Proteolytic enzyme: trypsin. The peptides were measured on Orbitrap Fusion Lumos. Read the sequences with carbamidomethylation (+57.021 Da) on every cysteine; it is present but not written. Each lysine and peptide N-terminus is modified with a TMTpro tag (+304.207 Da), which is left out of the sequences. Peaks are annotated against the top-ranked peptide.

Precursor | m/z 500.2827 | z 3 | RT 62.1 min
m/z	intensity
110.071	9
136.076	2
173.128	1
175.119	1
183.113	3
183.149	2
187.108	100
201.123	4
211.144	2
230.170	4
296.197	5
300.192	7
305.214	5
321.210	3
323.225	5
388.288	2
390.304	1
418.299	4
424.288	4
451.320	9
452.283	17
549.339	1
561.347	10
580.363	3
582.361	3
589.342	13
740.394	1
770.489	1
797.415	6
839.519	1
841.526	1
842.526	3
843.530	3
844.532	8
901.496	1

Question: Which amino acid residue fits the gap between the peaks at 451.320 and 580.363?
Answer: A residue mass of 129.043, that of glutamate (E), matches the observed gap of 129.043.

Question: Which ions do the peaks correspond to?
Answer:
110.07 Imm-H
305.21 cleaved tag
424.29 a1
451.32 y1
452.28 b1
561.35 a2
580.36 y2
589.34 b2
740.39 y3
797.42 y4

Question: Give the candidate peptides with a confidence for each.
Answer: FHIGCEK
Match confidence: 0.99

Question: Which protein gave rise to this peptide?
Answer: Ubiquitin carboxyl-terminal hydrolase 9X (Usp9x, P70398), residues 1447 to 1453.